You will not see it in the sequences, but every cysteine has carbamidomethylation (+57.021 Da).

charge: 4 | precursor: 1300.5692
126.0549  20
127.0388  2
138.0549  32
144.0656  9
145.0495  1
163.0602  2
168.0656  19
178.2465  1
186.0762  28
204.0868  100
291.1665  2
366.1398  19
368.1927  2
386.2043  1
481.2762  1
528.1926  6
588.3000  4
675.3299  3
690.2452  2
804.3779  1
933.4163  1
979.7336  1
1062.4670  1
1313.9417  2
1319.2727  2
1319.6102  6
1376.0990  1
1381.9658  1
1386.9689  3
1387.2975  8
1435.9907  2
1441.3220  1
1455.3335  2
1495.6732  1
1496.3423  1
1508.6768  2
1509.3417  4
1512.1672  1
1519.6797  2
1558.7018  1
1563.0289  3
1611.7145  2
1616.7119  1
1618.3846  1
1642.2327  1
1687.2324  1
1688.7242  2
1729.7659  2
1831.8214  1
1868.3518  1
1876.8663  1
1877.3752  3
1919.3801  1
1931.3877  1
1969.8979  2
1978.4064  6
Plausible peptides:
#1 LGNTISSLFGGGTTPDAKENGTDTVQEEEESPAEGSK, glycosylated (about 1445 Da of glycan, composition uncertain), taking the precursor as the M+2 isotope peak 90%
Fragment ions: 204.0868 = HexNAc oxonium; 138.0549 = HexNAc fragment oxonium; 186.0762 = HexNAc-H2O oxonium; 366.1398 = HexHexNAc oxonium; 168.0656 = HexNAc-2H2O oxonium; 144.0656 = HexNAc fragment oxonium; 1387.2975 = Y2+++ isotope; 528.1926 = Hex2HexNAc oxonium; 1319.6102 = Y1+++ isotope; 1978.4064 = Y1++; 588.3000 = y6; 675.3299 = y7; 1877.3752 = Y0++ isotope; 1386.9689 = Y2+++; 291.1665 = y3; 1319.2727 = Y1+++; 1519.6797 = y14; 368.1927 = b4-H2O; 804.3779 = y8; 933.4163 = y9; 481.2762 = b5-H2O; 386.2043 = b4; 1616.7119 = y15-H2O; 1062.4670 = y10; 1876.8663 = Y0++

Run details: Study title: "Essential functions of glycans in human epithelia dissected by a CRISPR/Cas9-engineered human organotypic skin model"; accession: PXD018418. The sample originates from Homo sapiens. Human N/TERT-1 keratinocytes, used to build CRISPR/Cas9-engineered organotypic skin tissues, were profiled for O-GalNAc glycoproteome. Digests were desialylated, enriched by Jacalin lectin weak affinity chromatography and fractionated at high pH before ETD/HCD analysis. The proteins had been digested by trypsin. Data acquired on Orbitrap Fusion Lumos.